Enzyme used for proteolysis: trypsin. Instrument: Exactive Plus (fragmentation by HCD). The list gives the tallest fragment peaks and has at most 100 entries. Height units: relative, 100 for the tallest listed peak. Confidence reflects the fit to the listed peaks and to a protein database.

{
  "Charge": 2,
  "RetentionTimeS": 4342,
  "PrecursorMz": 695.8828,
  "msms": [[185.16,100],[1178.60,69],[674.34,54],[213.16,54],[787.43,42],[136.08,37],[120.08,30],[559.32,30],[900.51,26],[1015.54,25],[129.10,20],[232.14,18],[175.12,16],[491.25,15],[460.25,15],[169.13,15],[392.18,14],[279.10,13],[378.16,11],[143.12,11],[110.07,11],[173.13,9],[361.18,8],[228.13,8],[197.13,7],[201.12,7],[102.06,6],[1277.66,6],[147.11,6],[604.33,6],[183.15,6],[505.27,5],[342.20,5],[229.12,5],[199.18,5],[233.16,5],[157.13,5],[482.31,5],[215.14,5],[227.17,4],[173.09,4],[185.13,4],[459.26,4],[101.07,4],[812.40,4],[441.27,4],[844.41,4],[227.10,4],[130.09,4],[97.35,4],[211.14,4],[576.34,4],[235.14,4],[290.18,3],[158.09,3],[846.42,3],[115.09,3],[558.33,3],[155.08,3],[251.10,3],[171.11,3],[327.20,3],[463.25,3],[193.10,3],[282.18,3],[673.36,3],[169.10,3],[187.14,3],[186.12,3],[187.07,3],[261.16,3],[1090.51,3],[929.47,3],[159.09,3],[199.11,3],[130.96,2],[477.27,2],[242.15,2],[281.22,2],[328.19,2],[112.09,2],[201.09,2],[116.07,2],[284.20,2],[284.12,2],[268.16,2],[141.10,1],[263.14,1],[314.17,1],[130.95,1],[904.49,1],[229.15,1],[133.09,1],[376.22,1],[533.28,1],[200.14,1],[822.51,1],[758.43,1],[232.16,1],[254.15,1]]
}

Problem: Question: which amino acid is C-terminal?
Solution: Arginine [R].

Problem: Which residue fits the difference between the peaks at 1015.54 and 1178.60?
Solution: It works out to 163.06, which fits tyrosine (Y) (residue mass 163.06).

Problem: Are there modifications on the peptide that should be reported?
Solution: No, nothing to report.

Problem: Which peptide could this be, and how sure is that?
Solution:
1. IVYDLIDVVEGR (secure)

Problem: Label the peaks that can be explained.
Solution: 102.06: immonium E, 112.09: immonium R-NH3, 136.08: immonium Y, 158.09: y1-NH3, 175.12: y1, 185.16: a2, 187.07: internal EG, 199.18: internal LI-CO, 201.12: internal DL-CO, 213.16: b2, 227.17: internal LI, 229.12: internal DL, 232.14: y2, 235.14: internal VY-CO, 251.10: internal YD-CO, 263.14: internal VY, 279.10: internal YD, 314.17: internal DVV, 328.19: internal IDV, 342.20: internal DLI, 361.18: y3, 376.22: b3, 378.16: internal VYD, 392.18: internal YDL, 441.27: internal LIDV, 460.25: y4, 463.25: a4, 491.25: b4, 559.32: y5, 576.34: a5, 604.33: b5, 674.34: y6, 787.43: y7, 900.51: y8, 1015.54: y9, 1178.60: y10, 1277.66: y11

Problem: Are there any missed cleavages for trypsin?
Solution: Missed cleavages: none.

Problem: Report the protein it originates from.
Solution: Septum site-determining protein MinD (Moth_0542, Q2RL17), residues 56 to 67; the same sequence is also encoded elsewhere (other genes: 1).